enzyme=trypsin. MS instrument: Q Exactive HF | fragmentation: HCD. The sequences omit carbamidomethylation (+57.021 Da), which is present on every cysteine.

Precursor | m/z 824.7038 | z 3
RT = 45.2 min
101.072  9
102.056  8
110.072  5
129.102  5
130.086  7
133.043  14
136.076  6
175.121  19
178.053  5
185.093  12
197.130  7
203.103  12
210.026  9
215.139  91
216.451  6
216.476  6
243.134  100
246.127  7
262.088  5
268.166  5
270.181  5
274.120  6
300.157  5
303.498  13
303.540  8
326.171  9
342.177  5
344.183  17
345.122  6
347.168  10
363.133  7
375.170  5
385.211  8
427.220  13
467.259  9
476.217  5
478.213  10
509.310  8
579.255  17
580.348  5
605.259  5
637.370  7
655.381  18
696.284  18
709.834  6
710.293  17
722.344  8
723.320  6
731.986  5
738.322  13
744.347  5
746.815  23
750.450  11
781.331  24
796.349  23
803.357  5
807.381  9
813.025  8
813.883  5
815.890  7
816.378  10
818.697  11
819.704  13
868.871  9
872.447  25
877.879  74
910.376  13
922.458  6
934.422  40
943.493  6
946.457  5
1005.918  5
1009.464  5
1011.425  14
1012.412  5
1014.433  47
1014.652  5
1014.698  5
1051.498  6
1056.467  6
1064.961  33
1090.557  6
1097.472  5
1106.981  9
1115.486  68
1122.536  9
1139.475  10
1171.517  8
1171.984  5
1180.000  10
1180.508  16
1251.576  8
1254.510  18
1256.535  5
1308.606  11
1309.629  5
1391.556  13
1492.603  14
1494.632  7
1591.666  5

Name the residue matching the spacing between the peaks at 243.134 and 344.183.
The gap amounts to 101.049; the matching residue is threonine (T) at residue mass 101.048.

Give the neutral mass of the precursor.
2471.090 Da, which is the difference m/z − 1.00728 multiplied by 3.

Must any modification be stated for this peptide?
Modifications to report: none.

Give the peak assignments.
  175.12 y1 +R
  347.17 y3 +GD
  478.21 y4 +M
  579.26 y5 +T
  710.29 y6 +M
  781.33 y7 +A
  910.38 y8 +E
  1011.43 y9 +T
  1139.48 y10 +Q
  1254.51 y11 +D
  1391.56 y12 +H
  696.28 y12++
  1492.60 y13 +T
  746.82 y13++
  1591.67 y14 +V
  796.35 y14++
  877.88 y15++ +Y
  934.42 y16++ +I
  1014.43 y17++ +C
  1064.96 y18++ +T
  1115.49 y19++ +T
  1180.00 y20++ +E
  243.13 b2 +LE
  344.18 b3 +T
  605.26 b5 +TC
  868.87 y15-H2O++
  1005.92 y17-NH3++
  1106.98 y19-NH3++
  326.17 b3-H2O
  427.22 b4-H2O
  722.34 b12-H2O++
  215.14 a2
  818.70 parent-H2O+++
  185.09 int. TT-H2O
  203.10 int. TT
  246.13 int. CI-CO
  262.09 int. TC
  274.12 int. CI
  345.12 int. TTC-H2O
  363.13 int. TTC
  375.17 int. TCI
  476.22 int. TTCI
  101.07 imm. Q
  102.06 imm. E
  110.07 imm. H
  133.04 imm. C(cam)
  136.08 imm. Y
  1180.51 y20++ isotope

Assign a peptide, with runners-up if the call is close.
{"LETTCIYVTHDQTEAMTMGDR": "confident, 99%"}

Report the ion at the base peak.
It is b2 at m/z 243.134: the first 2 residues (LE), charge 1+.

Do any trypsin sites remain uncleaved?
No site was missed.

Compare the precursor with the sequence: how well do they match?
m/z calculated: 824.6995. Resulting error: +5.2 ppm.